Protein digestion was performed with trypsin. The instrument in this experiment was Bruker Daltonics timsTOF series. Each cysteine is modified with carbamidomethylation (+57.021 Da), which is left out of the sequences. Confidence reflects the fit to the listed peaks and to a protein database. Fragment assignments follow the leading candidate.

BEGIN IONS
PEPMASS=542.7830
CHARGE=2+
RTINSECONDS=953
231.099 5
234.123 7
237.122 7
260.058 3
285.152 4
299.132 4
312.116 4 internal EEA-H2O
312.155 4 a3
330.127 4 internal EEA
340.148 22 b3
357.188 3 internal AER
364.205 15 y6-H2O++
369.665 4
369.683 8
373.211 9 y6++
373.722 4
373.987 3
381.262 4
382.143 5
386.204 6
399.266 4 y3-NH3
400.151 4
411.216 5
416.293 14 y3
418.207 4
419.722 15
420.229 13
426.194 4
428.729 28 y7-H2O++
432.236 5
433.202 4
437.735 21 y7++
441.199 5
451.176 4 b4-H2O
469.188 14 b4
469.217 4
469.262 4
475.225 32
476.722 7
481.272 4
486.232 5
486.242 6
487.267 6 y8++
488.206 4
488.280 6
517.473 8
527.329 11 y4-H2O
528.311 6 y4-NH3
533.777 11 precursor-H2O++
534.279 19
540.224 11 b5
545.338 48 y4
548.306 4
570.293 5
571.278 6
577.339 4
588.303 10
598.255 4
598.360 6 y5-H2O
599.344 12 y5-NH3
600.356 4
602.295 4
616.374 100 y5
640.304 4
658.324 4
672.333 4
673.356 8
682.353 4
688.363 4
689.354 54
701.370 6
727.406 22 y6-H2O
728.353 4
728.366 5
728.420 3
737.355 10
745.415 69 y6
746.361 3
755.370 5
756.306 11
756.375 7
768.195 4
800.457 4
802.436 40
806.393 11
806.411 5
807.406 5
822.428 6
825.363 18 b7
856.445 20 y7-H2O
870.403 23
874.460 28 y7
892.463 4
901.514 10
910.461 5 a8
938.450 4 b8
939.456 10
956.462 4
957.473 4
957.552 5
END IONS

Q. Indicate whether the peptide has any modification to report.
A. Yes - cyclisation to pyroglutamate on the N-terminus.

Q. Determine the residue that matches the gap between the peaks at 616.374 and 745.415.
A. The difference is 129.041, which corresponds to glutamate (E), residue mass 129.043.

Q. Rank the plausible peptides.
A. [Gln->pyro-Glu]-QVEEAERLK
Chance of being right: 0.99
Other candidates: none